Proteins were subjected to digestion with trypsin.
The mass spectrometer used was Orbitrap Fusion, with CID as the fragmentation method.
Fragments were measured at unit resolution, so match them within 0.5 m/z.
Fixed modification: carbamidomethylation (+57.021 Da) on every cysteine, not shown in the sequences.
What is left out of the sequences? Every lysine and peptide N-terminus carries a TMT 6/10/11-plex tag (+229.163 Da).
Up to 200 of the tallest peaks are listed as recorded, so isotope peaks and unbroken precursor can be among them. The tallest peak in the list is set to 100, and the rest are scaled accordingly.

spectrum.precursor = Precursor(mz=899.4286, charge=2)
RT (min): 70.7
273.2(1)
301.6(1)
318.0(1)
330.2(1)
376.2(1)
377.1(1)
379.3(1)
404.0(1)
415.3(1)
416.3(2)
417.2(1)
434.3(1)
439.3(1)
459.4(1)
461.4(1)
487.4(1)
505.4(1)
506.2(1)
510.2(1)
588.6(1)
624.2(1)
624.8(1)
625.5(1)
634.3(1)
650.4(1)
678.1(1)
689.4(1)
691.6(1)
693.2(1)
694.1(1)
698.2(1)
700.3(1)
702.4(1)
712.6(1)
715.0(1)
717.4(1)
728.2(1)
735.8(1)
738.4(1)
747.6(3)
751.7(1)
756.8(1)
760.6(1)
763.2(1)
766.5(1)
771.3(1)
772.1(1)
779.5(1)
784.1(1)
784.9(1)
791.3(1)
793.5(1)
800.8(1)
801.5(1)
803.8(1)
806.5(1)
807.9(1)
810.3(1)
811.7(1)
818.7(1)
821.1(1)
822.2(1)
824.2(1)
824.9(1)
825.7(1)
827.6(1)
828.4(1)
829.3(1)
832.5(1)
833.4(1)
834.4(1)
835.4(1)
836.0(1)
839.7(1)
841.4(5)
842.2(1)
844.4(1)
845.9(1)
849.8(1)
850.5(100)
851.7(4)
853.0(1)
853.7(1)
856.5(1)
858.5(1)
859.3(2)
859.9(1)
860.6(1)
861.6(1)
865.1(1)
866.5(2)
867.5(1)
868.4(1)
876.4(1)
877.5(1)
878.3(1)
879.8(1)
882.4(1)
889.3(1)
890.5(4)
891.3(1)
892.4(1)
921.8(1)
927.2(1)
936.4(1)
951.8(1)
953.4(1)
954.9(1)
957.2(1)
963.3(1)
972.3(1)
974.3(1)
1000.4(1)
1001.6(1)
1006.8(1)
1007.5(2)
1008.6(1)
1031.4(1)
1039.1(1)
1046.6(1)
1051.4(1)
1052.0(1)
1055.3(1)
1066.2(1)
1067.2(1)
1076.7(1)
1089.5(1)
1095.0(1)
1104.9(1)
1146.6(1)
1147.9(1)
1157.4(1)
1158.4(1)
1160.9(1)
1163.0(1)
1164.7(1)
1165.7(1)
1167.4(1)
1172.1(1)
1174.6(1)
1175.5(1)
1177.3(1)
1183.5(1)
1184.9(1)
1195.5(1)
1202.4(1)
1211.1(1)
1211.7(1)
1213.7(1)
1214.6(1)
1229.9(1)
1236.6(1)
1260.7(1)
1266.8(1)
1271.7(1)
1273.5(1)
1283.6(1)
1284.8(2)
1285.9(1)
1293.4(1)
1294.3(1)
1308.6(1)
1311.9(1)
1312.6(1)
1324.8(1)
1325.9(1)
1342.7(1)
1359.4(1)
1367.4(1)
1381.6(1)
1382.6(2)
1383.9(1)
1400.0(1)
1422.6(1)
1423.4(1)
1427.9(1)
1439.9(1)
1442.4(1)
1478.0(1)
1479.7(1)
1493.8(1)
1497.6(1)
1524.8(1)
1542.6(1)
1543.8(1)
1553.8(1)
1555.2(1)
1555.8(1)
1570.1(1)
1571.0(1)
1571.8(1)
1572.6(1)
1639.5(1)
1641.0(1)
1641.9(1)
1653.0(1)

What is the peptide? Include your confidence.
1) ADAHS(+79.97)MELEEK (almost certain, 99%)

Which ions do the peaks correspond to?
416.3 b2, 417.2 b2 M+1, 747.6 y4, 850.5 precursor-98(2+), 890.5 precursor-18(2+)

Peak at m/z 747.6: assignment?
m/z 747.6, ion y4, the last 4 residues (LEEK), charge 1+.

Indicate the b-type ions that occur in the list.
b2.

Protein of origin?
Secretogranin-1 (Chgb, P16014), residues 216 to 226.

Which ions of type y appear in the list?
y4.